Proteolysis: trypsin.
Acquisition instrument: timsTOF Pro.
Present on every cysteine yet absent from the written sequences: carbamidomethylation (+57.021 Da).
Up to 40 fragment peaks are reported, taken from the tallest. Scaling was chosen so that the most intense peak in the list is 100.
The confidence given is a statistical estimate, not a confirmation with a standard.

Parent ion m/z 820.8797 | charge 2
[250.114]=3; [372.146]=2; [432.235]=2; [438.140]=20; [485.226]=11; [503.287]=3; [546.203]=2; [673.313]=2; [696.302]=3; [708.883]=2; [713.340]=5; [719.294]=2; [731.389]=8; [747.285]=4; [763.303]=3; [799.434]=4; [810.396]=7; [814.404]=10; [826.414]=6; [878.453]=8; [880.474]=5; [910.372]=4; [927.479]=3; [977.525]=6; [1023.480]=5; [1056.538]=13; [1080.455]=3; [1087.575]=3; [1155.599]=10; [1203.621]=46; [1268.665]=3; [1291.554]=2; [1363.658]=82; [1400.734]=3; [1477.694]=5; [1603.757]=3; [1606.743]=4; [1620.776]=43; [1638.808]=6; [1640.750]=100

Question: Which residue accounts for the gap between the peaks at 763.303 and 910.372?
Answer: Gap: 147.069 | Match: phenylalanine (F) | Residue mass: 147.068

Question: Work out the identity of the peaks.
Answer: 731.389 y7+, 878.453 y8+ +F, 977.525 y9+ +V, 1203.621 y11+ +PE, 1363.658 y12+ +C, 1477.694 y13+ +N, 438.140 b3+ +YNC, 763.303 b6+ +PEV, 910.372 b7+ +F, 1291.554 b11-NH3+, 250.114 a2+, 1640.750 parent+

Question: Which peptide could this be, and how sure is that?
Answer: YNCPEVFLDAVADK (0.99)
Probable second peptide in the scan: DGQAIVELPEDLGQR (2+, m/z 820.41): 713.340 b7+, 814.404 y7+, 927.479 y8+, 1155.599 y10+